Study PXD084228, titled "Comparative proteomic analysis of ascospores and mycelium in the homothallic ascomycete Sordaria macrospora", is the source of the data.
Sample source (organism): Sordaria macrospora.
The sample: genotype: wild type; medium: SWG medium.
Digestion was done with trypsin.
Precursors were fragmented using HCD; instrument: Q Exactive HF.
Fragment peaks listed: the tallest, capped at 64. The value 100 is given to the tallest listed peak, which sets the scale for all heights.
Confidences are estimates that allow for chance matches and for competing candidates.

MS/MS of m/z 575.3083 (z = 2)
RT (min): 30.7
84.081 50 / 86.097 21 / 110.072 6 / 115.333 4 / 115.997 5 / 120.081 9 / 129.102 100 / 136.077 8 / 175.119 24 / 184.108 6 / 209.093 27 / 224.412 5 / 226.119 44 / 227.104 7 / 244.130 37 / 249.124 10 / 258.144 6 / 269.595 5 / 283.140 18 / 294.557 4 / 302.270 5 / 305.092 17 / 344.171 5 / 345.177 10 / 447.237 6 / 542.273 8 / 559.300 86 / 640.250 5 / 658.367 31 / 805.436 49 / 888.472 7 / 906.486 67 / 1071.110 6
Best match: DKTFVPTWR, near certain
Precursor error: +3.7 ppm | Matched intensity: 64% | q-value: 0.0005 | Source protein: FAD-binding PCMH-type domain-containing protein (SMACR_07193, A0A8S8ZNW0) | Residues: 217-225 | Order taken from the database: D1-K2, P6-W8
Fragment matches:
84.08	Imm-K-NH3
120.08	Imm-F
175.12	y1
226.12	b2-H2O
227.10	b2-NH3
244.13	b2
249.12	internal TF
344.17	y2-NH3
345.18	b3
542.27	y4-NH3
559.30	y4
658.37	y5
805.44	y6
888.47	y7-H2O
906.49	y7